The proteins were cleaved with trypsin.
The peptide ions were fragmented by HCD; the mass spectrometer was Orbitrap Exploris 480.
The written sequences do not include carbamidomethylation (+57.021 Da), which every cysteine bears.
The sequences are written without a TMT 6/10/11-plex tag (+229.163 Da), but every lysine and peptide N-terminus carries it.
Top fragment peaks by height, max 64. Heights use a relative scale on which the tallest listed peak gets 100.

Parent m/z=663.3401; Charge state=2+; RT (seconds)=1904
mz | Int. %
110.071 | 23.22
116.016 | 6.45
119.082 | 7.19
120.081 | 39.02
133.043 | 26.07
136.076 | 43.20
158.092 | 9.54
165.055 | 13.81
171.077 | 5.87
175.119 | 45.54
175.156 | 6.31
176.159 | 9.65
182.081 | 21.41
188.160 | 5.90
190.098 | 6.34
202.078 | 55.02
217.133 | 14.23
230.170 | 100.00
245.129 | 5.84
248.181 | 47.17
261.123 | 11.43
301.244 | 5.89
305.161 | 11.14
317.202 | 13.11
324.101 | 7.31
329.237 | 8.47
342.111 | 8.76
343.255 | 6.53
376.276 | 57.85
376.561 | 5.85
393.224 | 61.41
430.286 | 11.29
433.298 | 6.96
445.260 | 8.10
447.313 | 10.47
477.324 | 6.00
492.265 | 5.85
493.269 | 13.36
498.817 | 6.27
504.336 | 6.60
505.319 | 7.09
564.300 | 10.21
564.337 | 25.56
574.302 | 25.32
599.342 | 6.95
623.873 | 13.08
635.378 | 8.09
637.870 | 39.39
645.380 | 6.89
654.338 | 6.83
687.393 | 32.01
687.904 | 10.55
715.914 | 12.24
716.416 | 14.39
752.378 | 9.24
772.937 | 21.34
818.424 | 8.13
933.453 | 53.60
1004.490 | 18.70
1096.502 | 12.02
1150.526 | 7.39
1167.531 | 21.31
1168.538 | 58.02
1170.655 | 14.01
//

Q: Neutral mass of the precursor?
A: 1324.666 Da; that is (m/z − 1.00728) times 2.

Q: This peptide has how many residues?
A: The peptide has 9 residues.

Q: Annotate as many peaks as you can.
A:
175.119	y1
393.224	y3
752.378	y6
317.202	b1
445.260	b2
574.302	b3
687.393	b4
818.424	b5
933.453	b6
1004.490	b7
158.092	y1-NH3
305.161	y2-NH3
654.338	precursor-H2O 2+
120.081	immonium F
230.170	cleaved tag

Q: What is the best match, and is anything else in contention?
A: SQELMDAFR, 99%

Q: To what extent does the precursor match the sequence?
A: With a calculated m/z of 663.3397, the error comes to +0.6 ppm.